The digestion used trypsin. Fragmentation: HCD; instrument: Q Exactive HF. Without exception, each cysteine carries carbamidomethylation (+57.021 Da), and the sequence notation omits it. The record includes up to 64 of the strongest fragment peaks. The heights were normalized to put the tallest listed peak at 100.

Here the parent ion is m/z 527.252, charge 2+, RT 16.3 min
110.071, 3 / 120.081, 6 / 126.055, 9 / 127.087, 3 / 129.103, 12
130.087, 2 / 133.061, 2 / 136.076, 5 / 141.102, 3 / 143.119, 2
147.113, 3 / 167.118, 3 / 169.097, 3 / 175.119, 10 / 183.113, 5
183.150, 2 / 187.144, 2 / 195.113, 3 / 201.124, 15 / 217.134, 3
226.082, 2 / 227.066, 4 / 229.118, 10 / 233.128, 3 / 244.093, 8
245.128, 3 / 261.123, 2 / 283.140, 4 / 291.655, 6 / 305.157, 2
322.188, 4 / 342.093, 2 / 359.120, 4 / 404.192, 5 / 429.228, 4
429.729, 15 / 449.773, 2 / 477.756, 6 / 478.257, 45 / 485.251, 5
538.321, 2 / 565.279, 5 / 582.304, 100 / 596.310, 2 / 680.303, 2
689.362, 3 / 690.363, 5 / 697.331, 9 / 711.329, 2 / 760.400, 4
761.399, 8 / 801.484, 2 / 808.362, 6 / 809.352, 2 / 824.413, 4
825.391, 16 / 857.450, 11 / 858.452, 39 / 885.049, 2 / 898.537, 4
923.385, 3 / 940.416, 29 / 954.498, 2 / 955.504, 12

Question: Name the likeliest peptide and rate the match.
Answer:
  IDQDPYFR | 0.99

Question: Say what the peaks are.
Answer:
582.30	y4
940.42	y7
825.39	y6
201.12	a2
175.12	y1
229.12	b2
697.33	y5
244.09	int. DQ
291.66	y4++
808.36	y6-NH3
120.08	imm(F)
565.28	y4-NH3
404.19	y6-H2O++
136.08	imm(Y)
485.25	y3
283.14	y4-NH3++
359.12	int. DQD
322.19	y2
923.39	y7-NH3
233.13	int. PY-CO
261.12	int. PY
680.30	y5-NH3

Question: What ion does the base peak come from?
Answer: m/z 582.304 is due to y4, that is, the last 4 residues (PYFR), charge 1+.

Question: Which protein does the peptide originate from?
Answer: Tryptophan--tRNA ligase, cytoplasmic (WRS1, Q12109), residues 257 to 264.

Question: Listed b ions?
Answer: b2.

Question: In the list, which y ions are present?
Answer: y1, y2, y3, y4, y5, y6 and y7.